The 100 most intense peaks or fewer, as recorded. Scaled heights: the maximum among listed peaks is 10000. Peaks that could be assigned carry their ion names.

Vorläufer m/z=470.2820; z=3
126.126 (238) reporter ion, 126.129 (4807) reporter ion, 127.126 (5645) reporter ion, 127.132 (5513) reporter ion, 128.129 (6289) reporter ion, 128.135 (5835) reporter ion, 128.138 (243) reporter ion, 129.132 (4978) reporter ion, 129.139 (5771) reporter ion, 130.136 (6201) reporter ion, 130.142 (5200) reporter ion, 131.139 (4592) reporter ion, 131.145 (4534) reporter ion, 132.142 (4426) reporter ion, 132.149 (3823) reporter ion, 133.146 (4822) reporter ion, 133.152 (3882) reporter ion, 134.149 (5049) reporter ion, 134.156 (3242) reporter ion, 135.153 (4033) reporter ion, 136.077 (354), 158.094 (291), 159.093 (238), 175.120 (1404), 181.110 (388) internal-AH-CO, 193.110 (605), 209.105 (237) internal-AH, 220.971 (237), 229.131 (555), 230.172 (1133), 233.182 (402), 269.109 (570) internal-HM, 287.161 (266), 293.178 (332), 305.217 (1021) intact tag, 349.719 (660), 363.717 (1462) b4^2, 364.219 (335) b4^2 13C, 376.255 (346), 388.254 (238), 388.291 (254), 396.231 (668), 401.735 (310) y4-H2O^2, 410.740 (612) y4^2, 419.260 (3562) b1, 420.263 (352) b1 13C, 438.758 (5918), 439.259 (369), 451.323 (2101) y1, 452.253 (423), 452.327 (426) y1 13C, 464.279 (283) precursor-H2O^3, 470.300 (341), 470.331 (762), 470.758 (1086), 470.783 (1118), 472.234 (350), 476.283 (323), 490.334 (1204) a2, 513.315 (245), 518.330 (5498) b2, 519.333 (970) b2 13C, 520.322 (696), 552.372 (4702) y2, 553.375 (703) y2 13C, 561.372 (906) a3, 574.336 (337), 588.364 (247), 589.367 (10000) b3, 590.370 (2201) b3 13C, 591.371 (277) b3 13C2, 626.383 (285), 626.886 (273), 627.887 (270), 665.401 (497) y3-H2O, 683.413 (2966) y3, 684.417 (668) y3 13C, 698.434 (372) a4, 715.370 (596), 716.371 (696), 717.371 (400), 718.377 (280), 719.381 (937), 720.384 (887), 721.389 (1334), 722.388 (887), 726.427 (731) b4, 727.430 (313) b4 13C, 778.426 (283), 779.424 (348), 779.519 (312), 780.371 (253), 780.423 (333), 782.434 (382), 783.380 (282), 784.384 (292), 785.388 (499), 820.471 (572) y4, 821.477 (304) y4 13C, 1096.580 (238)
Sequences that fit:
1. (+304.21)-NVAHMTK(+304.21) (0.99)
Mods: a TMTpro tag on the N-terminus and a TMTpro tag on K7 | Elemental formula: C49[13C]14H107N13[15N]4O16S | Monoisotopic mass: 1407.8154 Da | Error: +6.3 ppm | Cleavages seen: 6 of 6 | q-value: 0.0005

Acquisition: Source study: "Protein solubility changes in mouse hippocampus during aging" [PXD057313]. The sample under study is from Mus musculus. The sample: run type: fraction series; material: hippocampus; fraction: 6. Digested with trypsin. Run on Orbitrap Exploris 480, fragmented with HCD.